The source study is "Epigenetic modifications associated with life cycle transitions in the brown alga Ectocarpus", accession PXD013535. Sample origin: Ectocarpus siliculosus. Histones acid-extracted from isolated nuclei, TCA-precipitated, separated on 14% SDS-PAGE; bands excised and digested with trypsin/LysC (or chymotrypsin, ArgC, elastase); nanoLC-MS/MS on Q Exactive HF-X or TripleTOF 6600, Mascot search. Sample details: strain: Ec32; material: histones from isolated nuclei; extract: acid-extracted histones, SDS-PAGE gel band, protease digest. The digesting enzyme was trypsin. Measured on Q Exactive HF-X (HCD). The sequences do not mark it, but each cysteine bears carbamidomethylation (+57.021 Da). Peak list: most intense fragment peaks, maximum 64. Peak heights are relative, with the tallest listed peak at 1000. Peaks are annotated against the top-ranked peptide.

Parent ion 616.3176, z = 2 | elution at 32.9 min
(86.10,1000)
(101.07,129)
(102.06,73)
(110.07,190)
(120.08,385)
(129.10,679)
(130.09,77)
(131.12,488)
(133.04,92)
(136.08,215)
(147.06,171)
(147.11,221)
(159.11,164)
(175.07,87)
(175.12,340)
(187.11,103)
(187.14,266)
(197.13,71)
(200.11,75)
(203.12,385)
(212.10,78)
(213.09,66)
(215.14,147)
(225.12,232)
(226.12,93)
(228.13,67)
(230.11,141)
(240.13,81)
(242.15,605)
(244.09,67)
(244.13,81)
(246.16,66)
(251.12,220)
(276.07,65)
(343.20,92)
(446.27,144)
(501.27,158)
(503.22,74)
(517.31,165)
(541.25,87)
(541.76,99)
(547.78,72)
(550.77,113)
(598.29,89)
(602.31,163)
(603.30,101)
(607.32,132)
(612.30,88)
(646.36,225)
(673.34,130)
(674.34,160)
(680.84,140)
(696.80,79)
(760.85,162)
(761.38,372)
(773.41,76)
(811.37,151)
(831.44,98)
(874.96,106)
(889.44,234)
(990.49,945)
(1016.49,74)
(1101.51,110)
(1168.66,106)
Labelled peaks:
- y1 +R, 175.12
- y2 +A, 246.16
- y4 +SL, 446.27
- y5 +A, 517.31
- y6 +E, 646.36
- y7 +D, 761.38
- y8 +Q, 889.44
- y9 +T, 990.49
- b2 +LQ, 242.15
- b3 +T, 343.20
- y10-NH3, 1101.51
- y10-H2O^2, 550.77
- b2-NH3, 225.12
- prec-H2O^2, 607.32
- immonium L/I, 86.10
- immonium Q, 101.07
- immonium E, 102.06
Peptide matches:
1. LQTQDEASLAR | confident, 99%
Modifications: none
Molecular formula: C50H86N16O20
Theoretical neutral mass: 1230.6204 Da
Error: +0.2 ppm
Matched intensity: 42%
Bonds covered: 8 of 10
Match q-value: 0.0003
Measured neutral mass: 1230.621 Da
Order not fixed by the main ion series: L1-Q2, S8-L9